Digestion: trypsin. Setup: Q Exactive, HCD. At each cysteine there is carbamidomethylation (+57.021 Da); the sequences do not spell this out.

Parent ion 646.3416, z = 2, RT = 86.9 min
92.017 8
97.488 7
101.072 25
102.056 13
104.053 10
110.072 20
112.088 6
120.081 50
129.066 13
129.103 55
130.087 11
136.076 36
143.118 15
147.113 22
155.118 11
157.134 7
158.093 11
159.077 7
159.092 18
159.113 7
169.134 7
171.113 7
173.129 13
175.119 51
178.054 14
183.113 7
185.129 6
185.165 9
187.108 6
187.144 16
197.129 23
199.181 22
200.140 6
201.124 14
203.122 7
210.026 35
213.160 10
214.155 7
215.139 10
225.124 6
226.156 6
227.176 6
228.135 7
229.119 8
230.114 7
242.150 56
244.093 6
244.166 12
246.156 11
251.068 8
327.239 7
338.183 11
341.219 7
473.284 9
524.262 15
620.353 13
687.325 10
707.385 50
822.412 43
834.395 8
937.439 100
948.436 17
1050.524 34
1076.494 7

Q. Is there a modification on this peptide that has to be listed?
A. No, none to report.

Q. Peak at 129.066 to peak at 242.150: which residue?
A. The spacing of 113.084 matches leucine or isoleucine (L/I), whose residue mass is 113.084.

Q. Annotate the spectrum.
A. 175.119 y1, 246.156 y2, 473.284 y4, 620.353 y5, 707.385 y6, 822.412 y7, 937.439 y8, 1050.524 y9, 129.066 b2, 242.150 b3, 158.093 y1-NH3, 101.072 a2, 214.155 a3, 143.118 int. GL-CO, 157.134 int. LA-CO, 171.113 int. GL, 185.129 int. LA, 199.181 int. LI-CO, 200.140 int. NL-CO, 201.124 int. ID-CO, 227.176 int. LI, 228.135 int. NL, 229.119 int. ID, 112.088 immonium R-NH3, 120.081 immonium F

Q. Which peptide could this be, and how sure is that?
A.
1. AGLIDDSFNLAR: good

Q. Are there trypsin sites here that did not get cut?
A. None present.